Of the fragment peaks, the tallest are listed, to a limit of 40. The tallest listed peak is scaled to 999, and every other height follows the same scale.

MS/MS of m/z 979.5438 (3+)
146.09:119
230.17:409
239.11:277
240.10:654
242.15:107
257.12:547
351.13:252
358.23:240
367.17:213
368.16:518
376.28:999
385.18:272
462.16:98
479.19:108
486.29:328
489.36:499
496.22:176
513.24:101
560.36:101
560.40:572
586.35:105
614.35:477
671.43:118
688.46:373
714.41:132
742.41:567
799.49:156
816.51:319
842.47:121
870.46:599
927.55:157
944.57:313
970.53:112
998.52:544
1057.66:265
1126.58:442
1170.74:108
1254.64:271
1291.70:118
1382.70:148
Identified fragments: cleaved tag 230.17, int. QL 242.15, int. QQ 257.12, b1 358.23, y1 376.28, int. QQQ 385.18, b2 486.29, y2 489.36, int. QQQQ 513.24, y3 560.40, a3 586.35, b3 614.35, y4-NH3 671.43, y4 688.46, a4 714.41, b4 742.41, y5-NH3 799.49, y5 816.51, a5 842.47, b5 870.46, y6-NH3 927.55, y6 944.57, a6 970.53, b6 998.52, y7 1057.66, b7 1126.58, y8 1170.74, b8 1254.64, b9 1382.70
Proposed sequence: (+229.16)-QQQQQQQQQQQQLLQQQAIK(+229.16)
Chance of being right: 99%
PTMs: a TMT 6/10/11-plex tag on the N-terminus and a TMT 6/10/11-plex tag on K20
Molecular formula: C118[13C]8H212N38[15N]2O40
Matched intensity: 78%
Bond coverage: 17 of 19
From protein: LIM and SH3 domain protein Lasp (Lasp, Q8I7C3)
Protein positions: 270-289
Species: Drosophila melanogaster
Neutral mass: 2935.610 Da

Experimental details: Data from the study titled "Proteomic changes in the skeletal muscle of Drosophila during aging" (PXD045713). The sample material stems from Drosophila melanogaster. Digestion enzyme: trypsin. Tandem mass spectra were obtained on Orbitrap Fusion by means of HCD fragmentation.